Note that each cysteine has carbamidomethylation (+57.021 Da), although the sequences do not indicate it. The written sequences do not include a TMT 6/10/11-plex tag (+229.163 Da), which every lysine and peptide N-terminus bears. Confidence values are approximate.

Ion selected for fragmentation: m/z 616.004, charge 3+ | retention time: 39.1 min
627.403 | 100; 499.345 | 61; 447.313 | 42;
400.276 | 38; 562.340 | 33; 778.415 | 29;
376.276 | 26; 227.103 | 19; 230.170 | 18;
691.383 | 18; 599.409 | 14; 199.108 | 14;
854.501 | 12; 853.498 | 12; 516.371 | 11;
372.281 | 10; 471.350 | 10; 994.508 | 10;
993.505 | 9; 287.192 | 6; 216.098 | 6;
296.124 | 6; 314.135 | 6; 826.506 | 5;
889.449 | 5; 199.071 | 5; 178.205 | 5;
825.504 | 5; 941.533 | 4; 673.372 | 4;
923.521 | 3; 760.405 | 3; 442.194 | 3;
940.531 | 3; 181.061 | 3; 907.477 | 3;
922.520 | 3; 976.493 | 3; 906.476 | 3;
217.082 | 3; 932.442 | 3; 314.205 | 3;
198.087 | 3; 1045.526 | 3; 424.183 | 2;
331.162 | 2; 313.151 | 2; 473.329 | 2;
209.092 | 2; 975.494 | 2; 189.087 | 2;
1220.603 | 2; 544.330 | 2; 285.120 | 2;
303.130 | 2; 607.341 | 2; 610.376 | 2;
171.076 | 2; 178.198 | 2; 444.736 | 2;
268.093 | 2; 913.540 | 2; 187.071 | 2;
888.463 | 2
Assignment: GLVQPESQSEDAK, high
Molecular formula: C73[13C]8H134N18[15N]2O28 | Calculated monoisotopic mass: 1844.9886 Da | Share of listed intensity explained: 90% | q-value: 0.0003 | Protein match: Transport and Golgi organization protein 1 homolog (Mia3, Q8BI84) | Position in protein: 462-474 | Taxon: Mus musculus | Precursor neutral mass: 1844.990 Da | Residues whose order the peaks leave open: P5-E6
Annotated peaks:
627.403 | 100 (b4); 499.345 | 61 (b3); 447.313 | 42 (y2);
400.276 | 38 (b2); 562.340 | 33 (y3); 778.415 | 29 (y5);
376.276 | 26 (y1); 227.103 | 19 (internal PE); 230.170 | 18 (intact tag);
691.383 | 18 (y4); 599.409 | 14 (a4); 199.108 | 14 (internal PE-28);
854.501 | 12 (b6 13C); 853.498 | 12 (b6); 516.371 | 11 (unknown);
372.281 | 10 (a2); 471.350 | 10 (a3); 994.508 | 10 (y7 13C);
993.505 | 9 (y7); 287.192 | 6 (b1); 216.098 | 6 (internal SQ);
296.124 | 6 (internal PES-18); 314.135 | 6 (internal PES); 826.506 | 5 (unknown);
889.449 | 5 (y6-17); 199.071 | 5 (internal ES-18); 178.205 | 5 (unknown);
825.504 | 5 (a6); 941.533 | 4 (unknown); 673.372 | 4 (y4-18);
923.521 | 3 (b7-18 13C); 760.405 | 3 (y5-18); 442.194 | 3 (internal QPES);
940.531 | 3 (b7); 181.061 | 3 (unknown); 907.477 | 3 (y6 13C);
922.520 | 3 (b7-18); 976.493 | 3 (unknown); 906.476 | 3 (y6);
217.082 | 3 (internal ES); 932.442 | 3 (unknown); 314.205 | 3 (unknown);
198.087 | 3 (internal SQ-18); 1045.526 | 3 (unknown); 424.183 | 2 (unknown);
331.162 | 2 (unknown); 313.151 | 2 (unknown); 473.329 | 2 (unknown);
209.092 | 2 (internal PE-18); 975.494 | 2 (y7-18); 189.087 | 2 (internal ES-28);
1220.603 | 2 (unknown); 544.330 | 2 (y3-18); 285.120 | 2 (internal SQS-18);
303.130 | 2 (internal SQS); 607.341 | 2 (unknown); 610.376 | 2 (b4-17);
171.076 | 2 (unknown); 178.198 | 2 (unknown); 444.736 | 2 (y6-18(2+));
268.093 | 2 (unknown); 913.540 | 2 (unknown); 187.071 | 2 (internal DA);
888.463 | 2 (y6-18)

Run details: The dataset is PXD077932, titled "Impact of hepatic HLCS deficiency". Species: Mus musculus. Recorded for this sample: run type: fraction series; material: liver; genotype: Hlcs floxed; time: 24 h fasted; tmt mix: eGFP-injected control and iCre-injected Hlcs liver knockout; fraction: 15. The proteins were cleaved with trypsin. Instrument used: Orbitrap Fusion Lumos. Fragmentation used: HCD.